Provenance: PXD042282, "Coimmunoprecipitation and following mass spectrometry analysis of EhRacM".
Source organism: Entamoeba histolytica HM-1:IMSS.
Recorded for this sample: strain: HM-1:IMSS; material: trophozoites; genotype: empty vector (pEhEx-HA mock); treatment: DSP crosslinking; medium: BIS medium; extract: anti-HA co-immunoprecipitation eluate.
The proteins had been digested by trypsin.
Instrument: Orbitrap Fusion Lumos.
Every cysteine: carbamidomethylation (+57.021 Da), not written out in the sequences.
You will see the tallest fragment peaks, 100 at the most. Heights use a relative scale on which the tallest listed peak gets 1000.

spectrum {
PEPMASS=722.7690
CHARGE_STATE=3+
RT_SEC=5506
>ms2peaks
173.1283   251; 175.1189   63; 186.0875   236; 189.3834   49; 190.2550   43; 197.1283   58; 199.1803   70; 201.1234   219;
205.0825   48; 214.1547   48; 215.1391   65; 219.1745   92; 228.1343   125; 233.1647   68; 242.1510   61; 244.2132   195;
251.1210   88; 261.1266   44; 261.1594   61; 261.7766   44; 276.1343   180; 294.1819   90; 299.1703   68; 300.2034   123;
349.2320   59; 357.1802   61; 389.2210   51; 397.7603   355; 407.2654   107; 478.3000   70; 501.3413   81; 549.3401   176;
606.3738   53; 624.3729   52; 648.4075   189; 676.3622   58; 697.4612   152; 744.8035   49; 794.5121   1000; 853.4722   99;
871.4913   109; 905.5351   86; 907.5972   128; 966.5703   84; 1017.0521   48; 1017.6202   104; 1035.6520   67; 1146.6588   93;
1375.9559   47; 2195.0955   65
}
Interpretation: TVINTLTGALFQLPPVIAAVK (0.90)
Monoisotopic mass: 2165.2824 Da | Explained intensity: 69% | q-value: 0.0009 | Protein: Centromere/microtubule binding protein cbf5, putative (EHI_115300, C4M8E1) | Organism: Entamoeba histolytica
Identified fragments: 173.1283 -> a2, 197.1283 -> internal PV, 201.1234 -> b2, 214.1547 -> internal QL-28, 215.1391 -> internal TL, 228.1343 -> internal IN, 233.1647 -> internal LF-28, 242.1510 -> internal QL, 261.1594 -> internal LF, 276.1343 -> internal FQ, 294.1819 -> internal PPV, 349.2320 -> y7^2, 389.2210 -> internal LFQ, 397.7603 -> y8^2, 407.2654 -> internal LPPV, 478.3000 -> internal PPVIA, 501.3413 -> y5, 549.3401 -> internal PPVIAA, 624.3729 -> b6-18, 648.4075 -> y12^2, 697.4612 -> y7, 794.5121 -> y8, 853.4722 -> b9-18, 871.4913 -> b9, 907.5972 -> y9, 966.5703 -> b10-18, 1035.6520 -> y10